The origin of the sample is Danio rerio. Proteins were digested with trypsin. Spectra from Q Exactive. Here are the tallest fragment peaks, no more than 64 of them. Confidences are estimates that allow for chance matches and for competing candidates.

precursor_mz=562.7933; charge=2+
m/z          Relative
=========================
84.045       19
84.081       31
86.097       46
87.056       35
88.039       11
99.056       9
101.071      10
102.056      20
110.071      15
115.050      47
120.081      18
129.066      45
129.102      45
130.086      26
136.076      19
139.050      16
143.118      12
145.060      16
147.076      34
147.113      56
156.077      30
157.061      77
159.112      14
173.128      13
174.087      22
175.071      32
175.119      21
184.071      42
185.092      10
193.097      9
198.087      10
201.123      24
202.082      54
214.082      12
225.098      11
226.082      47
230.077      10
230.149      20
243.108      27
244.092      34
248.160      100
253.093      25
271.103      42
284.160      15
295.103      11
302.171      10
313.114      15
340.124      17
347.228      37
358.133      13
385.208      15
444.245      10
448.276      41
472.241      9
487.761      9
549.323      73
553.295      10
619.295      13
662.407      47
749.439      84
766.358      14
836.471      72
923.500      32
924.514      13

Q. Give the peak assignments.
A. 147.113 y1 +K, 248.160 y2 +T, 347.228 y3 +V, 448.276 y4 +T, 549.323 y5 +T, 662.407 y6 +L, 749.439 y7 +S, 836.471 y8 +S, 923.500 y9 +S, 115.050 b2 +GG, 202.082 b3 +S, 129.102 y1-18, 130.086 y1-17, 230.149 y2-18, 184.071 b3-18, 271.103 b4-18, 358.133 b5-18, 87.056 a2, 174.087 a3, 145.060 int GS, 147.076 int SS-28, 157.061 int SS-18, 173.128 int SL-28, 175.071 int SS, 201.123 int SL, 284.160 int SLT-18, 302.171 int SLT, 84.081 imm(K-17), 86.097 imm(L/I)

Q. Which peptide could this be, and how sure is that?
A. {"GGSSSSLTTVTK": "99%"}

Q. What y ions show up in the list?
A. y1, y2, y3, y4, y5, y6, y7, y8 and y9.

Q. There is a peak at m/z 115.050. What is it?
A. m/z 115.050 = b2; the first 2 residues (GG), charge 1+.

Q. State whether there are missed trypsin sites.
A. Zero.

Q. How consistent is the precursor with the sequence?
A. The calculated m/z is 562.7933, so the error is 0.0 ppm.